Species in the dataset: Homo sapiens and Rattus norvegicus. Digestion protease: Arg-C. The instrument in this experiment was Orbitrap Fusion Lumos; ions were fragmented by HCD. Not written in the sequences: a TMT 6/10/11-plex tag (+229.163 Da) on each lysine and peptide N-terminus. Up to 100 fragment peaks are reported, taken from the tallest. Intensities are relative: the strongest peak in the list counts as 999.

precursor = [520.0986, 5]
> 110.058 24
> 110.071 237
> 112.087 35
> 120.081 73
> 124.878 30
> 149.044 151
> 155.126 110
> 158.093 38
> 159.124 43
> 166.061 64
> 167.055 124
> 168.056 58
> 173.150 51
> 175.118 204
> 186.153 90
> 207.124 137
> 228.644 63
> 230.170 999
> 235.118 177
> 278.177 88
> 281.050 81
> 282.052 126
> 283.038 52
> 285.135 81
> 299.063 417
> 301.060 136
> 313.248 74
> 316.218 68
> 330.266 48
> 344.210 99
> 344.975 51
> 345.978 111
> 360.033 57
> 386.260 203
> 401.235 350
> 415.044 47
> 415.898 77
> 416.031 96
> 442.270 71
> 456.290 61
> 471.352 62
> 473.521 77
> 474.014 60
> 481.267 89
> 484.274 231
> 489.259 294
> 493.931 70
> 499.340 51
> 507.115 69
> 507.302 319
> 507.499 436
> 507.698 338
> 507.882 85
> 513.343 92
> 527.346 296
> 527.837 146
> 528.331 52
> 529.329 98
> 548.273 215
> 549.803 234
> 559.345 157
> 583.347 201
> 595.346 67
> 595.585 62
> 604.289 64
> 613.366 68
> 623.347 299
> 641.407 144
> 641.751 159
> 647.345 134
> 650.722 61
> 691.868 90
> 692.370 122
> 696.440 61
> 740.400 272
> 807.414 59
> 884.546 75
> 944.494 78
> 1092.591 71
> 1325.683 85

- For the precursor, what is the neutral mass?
  Neutral mass = 5 × (m/z − 1.00728) = 2595.457 Da.

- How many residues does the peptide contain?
  The peptide has 15 residues.

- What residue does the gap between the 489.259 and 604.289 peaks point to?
  Taking the difference yields 115.030, in agreement with aspartate (D), residue mass 115.027.

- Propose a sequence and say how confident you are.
  * NGM(ox)VLKPHFHKDWQR (almost certain, 99%)

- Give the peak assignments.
  175.118 y1 | 489.259 y3 | 604.289 y4 | 481.267 y5^2+ | 549.803 y6^2+ | 623.347 y7^2+ | 415.898 y7^3+ | 691.868 y8^2+ | 740.400 y9^2+ | 493.931 y9^3+ | 650.722 y11^3+ | 344.210 b1 | 401.235 b2 | 548.273 b3 | 647.345 b4 | 559.345 b6^2+ | 158.093 y1-NH3 | 484.274 b3-CH4SO | 316.218 a1 | 507.302 parent-CH4SO^5+ | 110.071 Imm-H | 112.087 Imm-R-NH3 | 120.081 Imm-F | 230.170 whole tag | 507.499 parent-CH4SO^5+ 13C | 507.698 parent-CH4SO^5+ 13C2 | 692.370 y8^2+ 13C

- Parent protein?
  Large ribosomal subunit protein eL13 (RPL13, P26373, Homo sapiens), residues 6 to 20.

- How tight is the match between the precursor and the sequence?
  theoretical_mz=520.0966; error=+3.9 ppm.

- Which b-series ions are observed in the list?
  b1, b2, b3, b4 and b6.